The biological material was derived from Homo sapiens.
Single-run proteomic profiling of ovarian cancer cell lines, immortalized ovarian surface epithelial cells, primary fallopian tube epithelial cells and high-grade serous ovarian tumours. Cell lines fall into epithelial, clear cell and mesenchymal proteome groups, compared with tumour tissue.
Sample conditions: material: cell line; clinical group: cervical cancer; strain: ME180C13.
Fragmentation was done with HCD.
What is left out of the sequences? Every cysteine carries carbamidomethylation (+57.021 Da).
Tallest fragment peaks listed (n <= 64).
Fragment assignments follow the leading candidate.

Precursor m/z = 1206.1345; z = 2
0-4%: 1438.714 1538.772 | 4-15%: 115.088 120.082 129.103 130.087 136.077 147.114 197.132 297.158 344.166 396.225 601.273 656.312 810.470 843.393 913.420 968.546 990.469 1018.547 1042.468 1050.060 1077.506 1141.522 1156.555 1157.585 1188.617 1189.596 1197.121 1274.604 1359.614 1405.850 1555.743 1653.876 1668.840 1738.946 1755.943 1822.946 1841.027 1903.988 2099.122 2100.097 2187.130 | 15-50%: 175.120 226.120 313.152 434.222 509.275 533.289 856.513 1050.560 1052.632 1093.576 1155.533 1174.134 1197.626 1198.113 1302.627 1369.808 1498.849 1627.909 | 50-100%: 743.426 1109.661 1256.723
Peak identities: 175.12 [y1], 434.22 [y3], 533.29 [y4], 743.43 [y6], 856.51 [y7], 1052.63 [y9], 1109.66 [y10], 1256.72 [y11], 1369.81 [y12], 1498.85 [y13], 1627.91 [y14], 1755.94 [y15], 2099.12 [y18], 1050.06 [y18^2], 1093.58 [y19^2], 226.12 [b2], 313.15 [b3], 509.28 [b5], 656.31 [b6], 913.42 [b8], 1042.47 [b9], 1155.53 [b10], 1302.63 [b11], 1359.61 [b12], 1555.74 [b14], 1668.84 [b15], 1738.95 [y15-17], 1174.13 [precursor-64^2], 1197.12 [precursor-18^2], 1197.63 [precursor-17^2], 344.17 [internal-PVM[Oxidation]], 120.08 [imm(F)], 1050.56 [y18^2 isotope]
What it could be:
1. PQSPVM[Oxidation]QEEIFGPVLPIVCVR: 99%
Modified residues: oxidation on M6; Chemical formula: C108H175N27O31S2; Calculated monoisotopic mass: 2410.2389 Da; Protein match: Aldehyde dehydrogenase, dimeric NADP-preferring (ALDH3A1, P30838)